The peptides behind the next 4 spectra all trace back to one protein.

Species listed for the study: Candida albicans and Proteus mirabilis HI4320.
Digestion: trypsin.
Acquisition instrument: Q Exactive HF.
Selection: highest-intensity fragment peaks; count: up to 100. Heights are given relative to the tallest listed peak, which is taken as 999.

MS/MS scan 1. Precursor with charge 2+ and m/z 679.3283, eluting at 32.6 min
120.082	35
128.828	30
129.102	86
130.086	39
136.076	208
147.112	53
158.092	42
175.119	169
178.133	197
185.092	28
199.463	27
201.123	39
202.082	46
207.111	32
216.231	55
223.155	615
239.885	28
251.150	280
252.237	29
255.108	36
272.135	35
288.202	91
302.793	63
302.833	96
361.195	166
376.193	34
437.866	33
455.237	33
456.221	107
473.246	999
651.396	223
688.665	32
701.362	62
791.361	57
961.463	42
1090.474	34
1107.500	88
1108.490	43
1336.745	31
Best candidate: HIQYDLDPSNR [99%]
Peak annotations: Imm-Y = 136.076; y(1)-NH3 = 158.092; y(1) = 175.119; internal-PS = 185.092; internal-SN = 202.082; a(2) = 223.155; b(2) = 251.150; y(2)-NH3 = 272.135; b(3)-H2O = 361.195; y(3) = 376.193; y(4)-H2O = 455.237; y(4)-NH3 = 456.221; y(4) = 473.246; y(6) = 701.362; y(9)-NH3 = 1090.474; y(9) = 1107.500

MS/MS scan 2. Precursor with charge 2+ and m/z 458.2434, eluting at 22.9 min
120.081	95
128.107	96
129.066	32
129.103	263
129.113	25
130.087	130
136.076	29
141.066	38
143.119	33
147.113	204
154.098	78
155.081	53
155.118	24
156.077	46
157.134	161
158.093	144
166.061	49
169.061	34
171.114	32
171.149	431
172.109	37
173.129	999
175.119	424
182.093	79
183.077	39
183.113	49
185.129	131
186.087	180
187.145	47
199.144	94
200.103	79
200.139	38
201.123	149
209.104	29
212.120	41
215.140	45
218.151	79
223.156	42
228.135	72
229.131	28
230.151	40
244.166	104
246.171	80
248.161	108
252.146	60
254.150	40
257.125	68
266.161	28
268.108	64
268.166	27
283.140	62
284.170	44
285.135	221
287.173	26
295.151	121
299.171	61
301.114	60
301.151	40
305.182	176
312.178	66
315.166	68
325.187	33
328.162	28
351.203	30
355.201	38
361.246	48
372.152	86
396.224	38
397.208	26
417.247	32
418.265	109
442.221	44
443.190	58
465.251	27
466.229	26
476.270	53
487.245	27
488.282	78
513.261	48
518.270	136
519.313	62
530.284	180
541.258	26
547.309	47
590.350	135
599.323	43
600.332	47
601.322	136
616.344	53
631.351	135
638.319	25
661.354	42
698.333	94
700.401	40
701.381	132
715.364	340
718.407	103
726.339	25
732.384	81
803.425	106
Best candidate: SINAAFHR [98%]
Peak annotations: Imm-F = 120.081; Imm-R = 129.113; y(1)-NH3 = 158.093; a(2) = 173.129; y(1) = 175.119; b(2)-H2O = 183.113; b(2) = 201.123; internal-NAA = 257.125; a(3) = 287.173; y(2)-NH3 = 295.151; internal-INA = 299.171; y(2) = 312.178; b(3) = 315.166; y(3)-NH3 = 442.221; y(4)-NH3 = 513.261; y(4) = 530.284; y(5) = 601.322; y(6)-NH3 = 698.333; y(6) = 715.364
Probable second peptide in the scan: IAANADITK [z=2] - y(1) = 147.113; b(2) = 185.129; y(2) = 248.161; y(3) = 361.246; y(4) = 476.270; y(5) = 547.309; y(6) = 661.354; y(7) = 732.384; y(8) = 803.425

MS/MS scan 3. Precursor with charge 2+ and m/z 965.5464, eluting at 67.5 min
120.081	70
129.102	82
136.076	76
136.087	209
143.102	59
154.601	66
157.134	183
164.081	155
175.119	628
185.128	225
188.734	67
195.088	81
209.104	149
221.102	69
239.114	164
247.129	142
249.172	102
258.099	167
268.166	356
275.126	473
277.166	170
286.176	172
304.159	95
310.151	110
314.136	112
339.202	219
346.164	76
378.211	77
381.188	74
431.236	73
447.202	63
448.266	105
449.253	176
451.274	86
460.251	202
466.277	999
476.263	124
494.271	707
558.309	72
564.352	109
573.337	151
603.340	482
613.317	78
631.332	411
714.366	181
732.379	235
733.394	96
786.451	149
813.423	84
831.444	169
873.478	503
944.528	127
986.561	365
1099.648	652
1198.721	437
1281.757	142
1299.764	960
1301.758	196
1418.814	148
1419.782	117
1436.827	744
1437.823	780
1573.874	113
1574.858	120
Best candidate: ALTAHHTVLISNVIGVER [99%]
Peak annotations: a(2) = 157.134; y(1) = 175.119; b(2) = 185.128; internal-AH = 209.104; internal-HT-H2O = 221.102; internal-HT = 239.114; internal-HH-CO = 247.129; b(3)-H2O = 268.166; internal-HH = 275.126; b(3) = 286.176; y(2) = 304.159; internal-TAH = 310.151; b(4)-H2O = 339.202; internal-AHH = 346.164; y(4) = 460.251; a(5) = 466.277; b(5)-H2O = 476.263; b(5) = 494.271; y(5) = 573.337; a(6) = 603.340; b(6)-H2O = 613.317; b(6) = 631.332; b(7)-H2O = 714.366; b(7) = 732.379; y(7) = 786.451; b(8) = 831.444; y(8) = 873.478; b(9) = 944.528; y(9) = 986.561; y(10) = 1099.648; y(11) = 1198.721; y(12)-H2O = 1281.757; y(12) = 1299.764; y(13)-H2O = 1418.814; y(13)-NH3 = 1419.782; y(13) = 1436.827; y(13)+i = 1437.823; y(14) = 1573.874

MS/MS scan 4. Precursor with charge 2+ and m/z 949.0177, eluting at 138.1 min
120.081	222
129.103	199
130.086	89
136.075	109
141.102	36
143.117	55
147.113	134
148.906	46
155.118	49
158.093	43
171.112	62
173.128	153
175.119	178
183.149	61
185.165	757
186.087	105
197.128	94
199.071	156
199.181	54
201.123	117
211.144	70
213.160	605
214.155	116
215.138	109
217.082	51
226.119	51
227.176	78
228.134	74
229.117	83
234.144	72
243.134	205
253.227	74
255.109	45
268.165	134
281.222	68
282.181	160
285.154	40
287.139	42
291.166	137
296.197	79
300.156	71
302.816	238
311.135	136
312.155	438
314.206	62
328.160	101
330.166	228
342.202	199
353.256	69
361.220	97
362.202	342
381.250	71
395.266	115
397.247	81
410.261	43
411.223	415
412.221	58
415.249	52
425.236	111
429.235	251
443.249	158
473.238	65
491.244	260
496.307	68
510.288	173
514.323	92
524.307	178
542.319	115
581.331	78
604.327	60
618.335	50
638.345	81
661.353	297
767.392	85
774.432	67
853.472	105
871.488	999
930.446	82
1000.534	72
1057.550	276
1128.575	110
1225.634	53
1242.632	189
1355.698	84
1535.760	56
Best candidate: VIESLINAGEPLGLEAGSK [99%]
Peak annotations: y(1)-H2O = 129.103; y(1)-NH3 = 130.086; internal-LG-CO = 143.117; y(1) = 147.113; internal-NA-CO = 158.093; internal-LG = 171.112; internal-SL-CO = 173.128; internal-PL-CO = 183.149; a(2) = 185.165; internal-NA = 186.087; internal-ES-H2O = 199.071; internal-LI-CO = 199.181; internal-SL = 201.123; internal-PL = 211.144; b(2) = 213.160; internal-IE-CO = 215.138; internal-ES = 217.082; internal-LI = 227.176; internal-IN = 228.134; y(2) = 234.144; internal-IE = 243.134; internal-PLG = 268.165; y(3) = 291.166; internal-GLE = 300.156; internal-IES-H2O = 312.155; a(3) = 314.206; internal-IES = 330.166; b(3) = 342.202; y(4) = 362.202; internal-PLGL = 381.250; b(4)-H2O = 411.223; b(4) = 429.235; internal-IESL = 443.249; y(5)-H2O = 473.238; y(5) = 491.244; internal-PLGLE = 510.288; a(5) = 514.323; b(5)-H2O = 524.307; b(5) = 542.319; internal-PLGLEA = 581.331; y(6) = 604.327; y(7) = 661.353; y(8) = 774.432; y(9)-H2O = 853.472; y(9) = 871.488; y(10) = 1000.534; y(11) = 1057.550; y(12) = 1128.575; y(13) = 1242.632; y(14) = 1355.698

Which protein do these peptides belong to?
Biosynthetic arginine decarboxylase (speA, B4F1A4, Proteus mirabilis).

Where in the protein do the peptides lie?
SINAAFHR (78-85), VIESLINAGEPLGLEAGSK (110-128), ALTAHHTVLISNVIGVER (340-357), HIQYDLDPSNR (434-444).

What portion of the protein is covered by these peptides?
9% (56 of 635 residues).